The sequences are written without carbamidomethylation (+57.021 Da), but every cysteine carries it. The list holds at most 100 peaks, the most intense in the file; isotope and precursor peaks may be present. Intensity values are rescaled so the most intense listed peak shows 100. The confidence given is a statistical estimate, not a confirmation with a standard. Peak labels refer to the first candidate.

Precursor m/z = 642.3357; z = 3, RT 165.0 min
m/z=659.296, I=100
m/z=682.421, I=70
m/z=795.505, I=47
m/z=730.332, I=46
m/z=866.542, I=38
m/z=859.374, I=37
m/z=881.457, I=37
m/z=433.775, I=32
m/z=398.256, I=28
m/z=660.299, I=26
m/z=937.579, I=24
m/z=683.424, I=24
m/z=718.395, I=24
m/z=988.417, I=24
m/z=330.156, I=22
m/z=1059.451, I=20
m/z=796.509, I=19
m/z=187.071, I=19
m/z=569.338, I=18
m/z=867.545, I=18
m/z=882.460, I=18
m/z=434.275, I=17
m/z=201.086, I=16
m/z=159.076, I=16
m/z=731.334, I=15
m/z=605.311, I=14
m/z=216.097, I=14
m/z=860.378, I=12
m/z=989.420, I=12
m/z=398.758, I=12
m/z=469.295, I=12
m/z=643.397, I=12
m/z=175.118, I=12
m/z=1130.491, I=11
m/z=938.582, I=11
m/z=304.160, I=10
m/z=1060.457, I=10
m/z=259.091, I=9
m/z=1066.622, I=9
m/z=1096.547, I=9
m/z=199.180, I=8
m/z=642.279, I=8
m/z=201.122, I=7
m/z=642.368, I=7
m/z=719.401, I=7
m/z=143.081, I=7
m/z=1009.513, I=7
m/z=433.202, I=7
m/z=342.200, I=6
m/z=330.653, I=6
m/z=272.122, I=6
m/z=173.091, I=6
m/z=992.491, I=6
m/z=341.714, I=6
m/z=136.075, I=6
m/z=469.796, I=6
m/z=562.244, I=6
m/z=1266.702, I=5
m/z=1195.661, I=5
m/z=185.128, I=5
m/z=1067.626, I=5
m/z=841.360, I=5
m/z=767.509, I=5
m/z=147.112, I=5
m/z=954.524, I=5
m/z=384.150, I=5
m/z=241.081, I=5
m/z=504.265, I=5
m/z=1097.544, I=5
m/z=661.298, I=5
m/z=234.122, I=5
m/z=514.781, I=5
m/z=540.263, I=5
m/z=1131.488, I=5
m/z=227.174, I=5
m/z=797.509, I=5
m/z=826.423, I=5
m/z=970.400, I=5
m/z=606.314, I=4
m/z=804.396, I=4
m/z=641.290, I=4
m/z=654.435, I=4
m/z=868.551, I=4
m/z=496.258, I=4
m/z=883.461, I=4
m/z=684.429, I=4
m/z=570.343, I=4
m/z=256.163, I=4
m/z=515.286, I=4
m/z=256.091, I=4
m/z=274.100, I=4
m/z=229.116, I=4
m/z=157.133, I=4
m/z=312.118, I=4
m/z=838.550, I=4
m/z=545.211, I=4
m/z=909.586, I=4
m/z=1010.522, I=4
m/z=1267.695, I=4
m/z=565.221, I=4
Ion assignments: 143.081 internal-AA, 157.133 internal-LA-28, 173.091 internal-AE-28, 175.118 y1, 185.128 internal-LA, 199.180 internal-LL-28, 201.086 internal-AE, 201.122 internal-VE-28, 227.174 internal-LL, 229.116 internal-VE, 241.081 internal-EE-18, 256.163 internal-LAA, 259.091 internal-EE, 272.122 internal-AAE, 304.160 y2, 330.156 y5^2, 341.714 b6^2, 342.200 internal-VEL, 398.256 b7^2, 398.758 b7^2 isotope, 433.202 y3, 433.775 b8^2, 434.275 b8^2 isotope, 469.295 b9^2, 469.796 b9^2 isotope, 562.244 y4, 569.338 b5, 570.343 b5 isotope, 659.296 y5, 660.299 y5 isotope, 661.298 y5 2nd isotope, 682.421 b6, 683.424 b6 isotope, 684.429 b6 2nd isotope, 730.332 y6, 731.334 y6 isotope, 767.509 a7, 795.505 b7, 796.509 b7 isotope, 797.509 b7 2nd isotope, 838.550 a8, 841.360 y7-18, 859.374 y7, 860.378 y7 isotope, 866.542 b8, 867.545 b8 isotope, 868.551 b8 2nd isotope, 909.586 a9, 937.579 b9, 938.582 b9 isotope, 970.400 y8-18, 988.417 y8, 989.420 y8 isotope, 1059.451 y9, 1060.457 y9 isotope, 1066.622 b10, 1067.626 b10 isotope, 1130.491 y10, 1131.488 y10 isotope, 1195.661 b11, 1266.702 b12, 1267.695 b12 isotope
Matches:
1) RVELALLAAEEAPEEER (firm, 99%)
Elemental formula: C82H137N23O30
Calculated mass: 1923.9902 Da
Precursor mass error: -2.5 ppm
Intensity explained: 75%
Measured neutral mass: 1923.985 Da

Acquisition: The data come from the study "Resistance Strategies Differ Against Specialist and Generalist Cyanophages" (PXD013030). Recorded for this sample: organism: Synechococcus; treatment: cyanophage infection. Peptides were produced with trypsin as the protease. Acquired on Q Exactive with HCD.